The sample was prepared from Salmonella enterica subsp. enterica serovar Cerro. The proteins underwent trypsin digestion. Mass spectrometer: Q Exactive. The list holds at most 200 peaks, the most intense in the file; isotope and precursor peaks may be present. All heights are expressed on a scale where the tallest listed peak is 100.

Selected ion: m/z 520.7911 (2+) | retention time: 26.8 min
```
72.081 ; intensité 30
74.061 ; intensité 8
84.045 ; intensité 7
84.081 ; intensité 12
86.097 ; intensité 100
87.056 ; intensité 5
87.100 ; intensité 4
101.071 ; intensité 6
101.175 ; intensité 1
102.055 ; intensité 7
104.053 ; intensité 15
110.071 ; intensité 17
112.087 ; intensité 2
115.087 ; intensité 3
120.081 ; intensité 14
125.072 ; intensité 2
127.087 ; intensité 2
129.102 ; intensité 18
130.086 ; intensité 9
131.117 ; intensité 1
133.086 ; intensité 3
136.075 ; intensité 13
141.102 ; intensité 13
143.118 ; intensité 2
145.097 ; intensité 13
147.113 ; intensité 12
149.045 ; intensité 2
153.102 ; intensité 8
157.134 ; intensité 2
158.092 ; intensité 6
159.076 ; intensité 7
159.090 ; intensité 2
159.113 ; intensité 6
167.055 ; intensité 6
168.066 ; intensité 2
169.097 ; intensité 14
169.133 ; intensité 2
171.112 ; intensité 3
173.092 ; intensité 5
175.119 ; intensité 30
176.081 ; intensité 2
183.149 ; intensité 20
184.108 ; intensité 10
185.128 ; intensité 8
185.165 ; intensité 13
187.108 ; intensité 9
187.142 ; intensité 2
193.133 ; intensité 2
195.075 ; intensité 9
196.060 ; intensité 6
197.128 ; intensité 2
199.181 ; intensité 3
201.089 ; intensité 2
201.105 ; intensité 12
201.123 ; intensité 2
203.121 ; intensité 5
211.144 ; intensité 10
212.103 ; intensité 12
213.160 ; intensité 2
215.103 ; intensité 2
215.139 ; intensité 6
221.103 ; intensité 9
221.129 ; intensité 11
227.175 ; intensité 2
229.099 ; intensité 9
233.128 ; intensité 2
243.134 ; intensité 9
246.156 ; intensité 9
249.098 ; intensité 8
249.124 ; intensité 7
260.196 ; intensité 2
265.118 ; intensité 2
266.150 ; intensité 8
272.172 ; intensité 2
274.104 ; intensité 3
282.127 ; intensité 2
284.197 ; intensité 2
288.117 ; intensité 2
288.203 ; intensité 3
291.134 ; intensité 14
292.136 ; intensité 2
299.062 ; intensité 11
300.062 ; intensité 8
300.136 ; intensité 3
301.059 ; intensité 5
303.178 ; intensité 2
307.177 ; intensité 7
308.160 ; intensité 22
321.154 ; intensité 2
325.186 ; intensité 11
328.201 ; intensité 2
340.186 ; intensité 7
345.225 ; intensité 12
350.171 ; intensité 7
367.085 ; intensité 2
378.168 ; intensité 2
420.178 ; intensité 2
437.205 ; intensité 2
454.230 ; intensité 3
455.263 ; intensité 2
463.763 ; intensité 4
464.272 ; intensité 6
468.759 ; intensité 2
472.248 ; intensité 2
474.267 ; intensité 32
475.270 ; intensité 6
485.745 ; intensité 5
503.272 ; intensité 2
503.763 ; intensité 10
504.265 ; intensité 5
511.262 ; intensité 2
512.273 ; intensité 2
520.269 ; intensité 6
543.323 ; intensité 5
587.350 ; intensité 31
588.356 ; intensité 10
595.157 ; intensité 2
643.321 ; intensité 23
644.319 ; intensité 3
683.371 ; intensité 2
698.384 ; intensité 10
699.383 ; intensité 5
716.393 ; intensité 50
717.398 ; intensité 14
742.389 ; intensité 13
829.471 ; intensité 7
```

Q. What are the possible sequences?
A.
  NPLEIEVAR (confident, 99%)

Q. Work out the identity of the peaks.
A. y1 at 175.119, y2 at 246.156, y3 at 345.225, y4 at 474.267, y5 at 587.350, y6 at 716.393, y7 at 829.471, y8(2+) at 463.763, b2 at 212.103, b3 at 325.186, b4 at 454.230, y1-17 at 158.092, y3-17 at 328.201, y6-18 at 698.384, b2-17 at 195.075, b3-18 at 307.177, b3-17 at 308.160, b4-17 at 437.205, a1 at 87.056, a2 at 184.108, prec-17(2+) at 512.273, int. VA-28 at 143.118, int. VA at 171.112, int. PL-28 at 183.149, int. PL at 211.144, int. LE-28 at 215.139, int. LE at 243.134, int. PLE at 340.186, immonium V at 72.081, immonium E-18 at 84.045, immonium L/I at 86.097, immonium E at 102.055, immonium R-17 at 112.087, immonium L/I M+1 at 87.100, y4 M+1 at 475.270, y5 M+1 at 588.356, y6-18 M+1 at 699.383, y6 M+1 at 717.398

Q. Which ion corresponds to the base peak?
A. m/z 86.097 is assigned as immonium L/I, that is, the immonium ion of leucine or isoleucine.